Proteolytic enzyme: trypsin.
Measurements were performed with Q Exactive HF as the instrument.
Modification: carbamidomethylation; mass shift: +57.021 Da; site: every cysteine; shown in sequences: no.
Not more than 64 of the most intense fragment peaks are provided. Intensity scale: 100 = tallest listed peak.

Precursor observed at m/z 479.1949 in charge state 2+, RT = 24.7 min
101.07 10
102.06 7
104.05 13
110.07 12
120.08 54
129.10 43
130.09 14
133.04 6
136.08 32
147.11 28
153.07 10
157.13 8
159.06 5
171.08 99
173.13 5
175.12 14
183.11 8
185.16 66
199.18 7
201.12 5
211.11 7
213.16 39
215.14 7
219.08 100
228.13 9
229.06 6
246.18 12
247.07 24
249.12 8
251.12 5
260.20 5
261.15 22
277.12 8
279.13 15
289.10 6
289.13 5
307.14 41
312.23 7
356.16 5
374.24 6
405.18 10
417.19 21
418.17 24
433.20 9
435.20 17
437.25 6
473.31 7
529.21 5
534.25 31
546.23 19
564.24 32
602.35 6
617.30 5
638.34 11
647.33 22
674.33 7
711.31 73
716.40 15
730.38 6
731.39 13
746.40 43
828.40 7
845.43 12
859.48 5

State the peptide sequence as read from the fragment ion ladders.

A neutral mass of 956.375 Da follows from the precursor at m/z 479.1949 with charge 2+.

y ions in order from the C-terminus, measured from water plus a proton (19.018):
y1 147.11: +128.09 = K
y2 307.14: +160.03 = C(+57.02)
y3 435.20: +128.06 = Q
y4 564.24: +129.04 = E
y5 711.31: +147.07 = F
Between the last y ion and the whole peptide (MH+): 246.07 = a gap (could be D + M, in either order)

These steps get as far as [246.07 Da]FEQCK, leaving the gaps open.

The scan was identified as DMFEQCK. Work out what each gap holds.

246.07: DM, 246.067 by calculation
Peptide mass: 956.373 Da (calculated).

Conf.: 99%
Matched peaks:
imm Q	101.07
imm E	102.06
imm M	104.05
imm F	120.08
y1-H2O	129.10
y1-NH3	130.09
imm C(cam)	133.04
y1	147.11
a2	219.08
b2-H2O	229.06
b2	247.07
y2-H2O	289.13
y2	307.14
y5²⁺	356.16
int. FEQ	405.18
y3-H2O	417.19
y3-NH3	418.17
y3	435.20
y4-H2O	546.23
y4	564.24
y5	711.31